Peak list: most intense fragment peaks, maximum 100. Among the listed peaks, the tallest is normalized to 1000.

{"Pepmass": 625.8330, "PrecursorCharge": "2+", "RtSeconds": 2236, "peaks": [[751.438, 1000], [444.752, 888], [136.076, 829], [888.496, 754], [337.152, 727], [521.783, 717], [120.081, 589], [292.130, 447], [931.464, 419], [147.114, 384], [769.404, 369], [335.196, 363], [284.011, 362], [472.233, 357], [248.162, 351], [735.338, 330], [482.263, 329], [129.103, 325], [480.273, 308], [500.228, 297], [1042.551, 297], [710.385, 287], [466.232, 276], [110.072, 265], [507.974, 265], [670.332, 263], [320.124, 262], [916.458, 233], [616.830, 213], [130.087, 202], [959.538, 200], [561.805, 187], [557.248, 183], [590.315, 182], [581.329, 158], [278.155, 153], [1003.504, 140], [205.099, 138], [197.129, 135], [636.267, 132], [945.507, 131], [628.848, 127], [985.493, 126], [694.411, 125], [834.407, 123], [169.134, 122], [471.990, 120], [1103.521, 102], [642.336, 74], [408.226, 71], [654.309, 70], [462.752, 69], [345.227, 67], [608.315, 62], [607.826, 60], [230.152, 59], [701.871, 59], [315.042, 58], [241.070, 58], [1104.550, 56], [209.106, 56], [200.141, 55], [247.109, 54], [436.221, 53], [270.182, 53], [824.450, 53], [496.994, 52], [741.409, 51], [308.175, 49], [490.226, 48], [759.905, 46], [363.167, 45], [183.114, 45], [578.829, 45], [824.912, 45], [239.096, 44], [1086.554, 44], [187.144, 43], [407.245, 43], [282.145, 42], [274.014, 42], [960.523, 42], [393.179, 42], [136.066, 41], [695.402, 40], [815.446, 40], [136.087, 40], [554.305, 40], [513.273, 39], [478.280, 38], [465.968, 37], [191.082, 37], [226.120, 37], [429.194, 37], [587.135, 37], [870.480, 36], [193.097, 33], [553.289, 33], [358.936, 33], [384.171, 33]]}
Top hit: AGYAHGLVFSTK (confidence 99%)
Calculated mass: 1249.6455 Da | Precursor mass error: +4.7 ppm | Explained intensity: 60% | From protein: Neuralized-like protein 4 (NEURL4, Q96JN8) | Location: 937-948 | Organism: Homo sapiens | Order not fixed by the main ion series: none
Ion assignments: Imm-H = 110.07 | Imm-F = 120.08 | y1-H2O = 129.10 | y1-NH3 = 130.09 | Imm-Y = 136.08 | y1 = 147.11 | int AH = 209.11 | y2-H2O = 230.15 | y2 = 248.16 | int GLV = 270.18 | b3 = 292.13 | int HGL = 308.18 | y3 = 335.20 | b4 = 363.17 | int HGLV = 407.25 | y8++ = 444.75 | a5 = 472.23 | y9++ = 480.27 | y4 = 482.26 | b5 = 500.23 | y10-NH3++ = 553.29 | b6 = 557.25 | y10++ = 561.81 | y5 = 581.33 | y11++ = 590.32 | p-H2O++ = 616.83 | a7 = 642.34 | b7 = 670.33 | y6 = 694.41 | a8 = 741.41 | y7 = 751.44 | b8 = 769.40 | y8-H2O = 870.48 | y8 = 888.50 | b9 = 916.46 | y9 = 959.54 | b10-H2O = 985.49 | b10 = 1003.50 | b11-H2O = 1086.55 | b11 = 1104.55

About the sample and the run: The biological source of the sample is Homo sapiens. Ion dissociation was performed by HCD.